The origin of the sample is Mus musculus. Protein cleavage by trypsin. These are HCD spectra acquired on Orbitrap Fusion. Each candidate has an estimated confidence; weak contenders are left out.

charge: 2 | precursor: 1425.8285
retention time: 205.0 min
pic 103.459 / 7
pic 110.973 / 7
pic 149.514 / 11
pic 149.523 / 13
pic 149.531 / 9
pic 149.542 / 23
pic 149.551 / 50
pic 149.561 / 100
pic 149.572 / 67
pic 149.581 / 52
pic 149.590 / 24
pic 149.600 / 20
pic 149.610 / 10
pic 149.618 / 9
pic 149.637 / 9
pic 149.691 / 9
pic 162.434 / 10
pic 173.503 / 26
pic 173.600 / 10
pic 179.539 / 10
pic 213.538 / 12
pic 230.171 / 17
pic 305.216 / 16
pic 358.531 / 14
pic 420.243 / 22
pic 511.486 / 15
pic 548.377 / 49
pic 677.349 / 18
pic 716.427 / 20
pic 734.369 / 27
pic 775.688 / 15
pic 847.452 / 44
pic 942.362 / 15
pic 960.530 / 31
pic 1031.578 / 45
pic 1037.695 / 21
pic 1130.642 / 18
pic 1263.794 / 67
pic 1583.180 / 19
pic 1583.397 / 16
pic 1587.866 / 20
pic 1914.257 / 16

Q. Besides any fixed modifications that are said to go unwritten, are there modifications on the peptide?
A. Yes, the peptide is modified: a TMTpro tag on the N-terminus, a TMTpro tag on K17 and a TMTpro tag on K19.

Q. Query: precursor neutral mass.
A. In daltons, 2849.642, from (m/z − 1.00728) × 2.

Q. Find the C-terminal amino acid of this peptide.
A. That is lysine (K).

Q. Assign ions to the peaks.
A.
1263.794 → y(6)+
548.377 → y(2)+
1031.578 → b(8)+
847.452 → b(6)+
960.530 → b(7)+
734.369 → b(5)+
420.243 → b(1)+
1037.695 → y(4)+
1587.866 → b(13)+
716.427 → internal-PEGK[+304.2071]
1130.642 → b(9)+
677.349 → b(4)+
305.216 → cleaved tag

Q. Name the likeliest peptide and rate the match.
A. [+304.2071]-DAGEGLLAVQITDPEGK[+304.2071]PK[+304.2071]
Conf.: 0.99

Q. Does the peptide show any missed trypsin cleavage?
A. Zero.

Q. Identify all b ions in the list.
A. b1, b4, b5, b6, b7, b8, b9 and b13.

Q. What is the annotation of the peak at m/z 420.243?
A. m/z 420.243, ion b(1)+, the first residue (D), charge 1+.